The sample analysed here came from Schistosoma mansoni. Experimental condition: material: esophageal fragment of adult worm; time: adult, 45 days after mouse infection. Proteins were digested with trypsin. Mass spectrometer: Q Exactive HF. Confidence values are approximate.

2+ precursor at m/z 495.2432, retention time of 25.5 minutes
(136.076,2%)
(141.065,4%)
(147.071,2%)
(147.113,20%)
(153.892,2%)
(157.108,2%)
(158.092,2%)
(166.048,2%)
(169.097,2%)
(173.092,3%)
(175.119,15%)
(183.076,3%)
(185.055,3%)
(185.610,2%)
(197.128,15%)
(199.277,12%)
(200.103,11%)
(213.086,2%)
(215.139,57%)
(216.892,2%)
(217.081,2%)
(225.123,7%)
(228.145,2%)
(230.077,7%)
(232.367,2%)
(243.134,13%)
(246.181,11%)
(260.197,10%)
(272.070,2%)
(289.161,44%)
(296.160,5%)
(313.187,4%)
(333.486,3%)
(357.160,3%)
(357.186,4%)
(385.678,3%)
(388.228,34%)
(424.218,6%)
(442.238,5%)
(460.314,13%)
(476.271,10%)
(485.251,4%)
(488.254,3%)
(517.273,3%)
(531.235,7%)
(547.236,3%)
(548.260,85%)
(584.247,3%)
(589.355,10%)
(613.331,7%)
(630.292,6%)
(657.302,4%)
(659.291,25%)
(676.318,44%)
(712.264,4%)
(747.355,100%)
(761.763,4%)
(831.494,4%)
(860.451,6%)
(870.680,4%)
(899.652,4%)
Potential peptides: {"ELAQC[Carbamidomethyl]VGGR": "99%"}
Formula: C39H68N14O14S | Theoretical neutral mass: 988.4760 Da | Share of listed intensity explained: 68% | Neutral mass: 988.472 Da | Order taken from the database: E1-L2
Peak labels:
y1	175.12
y3	289.16
y4	388.23
y5	548.26
y6	676.32
y7	747.36
b2	243.13
y1-H2O	157.11
y1-NH3	158.09
y5-NH3	531.24
y6-NH3	659.29
b2-H2O	225.12
b3-H2O	296.16
b4-H2O	424.22
b5-H2O	584.25
a2	215.14
int(AQ)	200.10
int(LAQ)	313.19